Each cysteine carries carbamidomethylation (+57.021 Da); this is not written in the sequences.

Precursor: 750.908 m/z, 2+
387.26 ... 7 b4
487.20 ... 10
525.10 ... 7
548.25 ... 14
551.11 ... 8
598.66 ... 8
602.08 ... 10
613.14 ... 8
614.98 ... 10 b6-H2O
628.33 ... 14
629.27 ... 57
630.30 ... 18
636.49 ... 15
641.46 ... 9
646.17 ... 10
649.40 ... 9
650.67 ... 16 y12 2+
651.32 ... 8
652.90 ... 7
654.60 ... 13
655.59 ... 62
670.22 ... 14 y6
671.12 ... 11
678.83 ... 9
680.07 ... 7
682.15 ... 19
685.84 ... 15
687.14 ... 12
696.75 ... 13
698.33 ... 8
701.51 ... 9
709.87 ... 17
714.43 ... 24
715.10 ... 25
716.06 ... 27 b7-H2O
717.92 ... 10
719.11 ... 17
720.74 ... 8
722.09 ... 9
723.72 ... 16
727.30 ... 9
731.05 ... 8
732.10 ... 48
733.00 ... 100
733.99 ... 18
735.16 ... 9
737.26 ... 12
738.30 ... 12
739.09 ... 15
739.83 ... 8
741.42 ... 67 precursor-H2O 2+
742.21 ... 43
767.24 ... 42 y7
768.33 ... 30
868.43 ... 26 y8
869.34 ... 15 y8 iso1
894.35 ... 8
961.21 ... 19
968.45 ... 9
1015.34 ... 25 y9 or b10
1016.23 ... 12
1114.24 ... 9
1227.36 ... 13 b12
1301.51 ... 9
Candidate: TVGEVM[Oxidation]TPSPLVVR (0.99)
Modifications: oxidation on M6; Elemental formula: C65H113N17O21S; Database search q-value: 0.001; Protein match: CBS domain-containing protein (KP509_19G055500, A0A8T2SMA7); Position in protein: 189-202; Protein's organism: Ceratopteris richardii; Order not fixed by the main ion series: T1-V2, G3-E4, V5-M6, S9-V12, V13-R14

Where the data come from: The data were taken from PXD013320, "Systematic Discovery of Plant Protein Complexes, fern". This one is from Ceratopteris richardii. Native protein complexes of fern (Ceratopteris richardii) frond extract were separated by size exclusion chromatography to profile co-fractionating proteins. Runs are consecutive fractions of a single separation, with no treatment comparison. Sample details: run type: fraction series; material: frond extract; extract: native extract, size exclusion chromatography. Digestion enzyme: trypsin. Mass spectrometer used: Orbitrap Fusion. The fragment scans are low resolution (about ±0.5 m/z).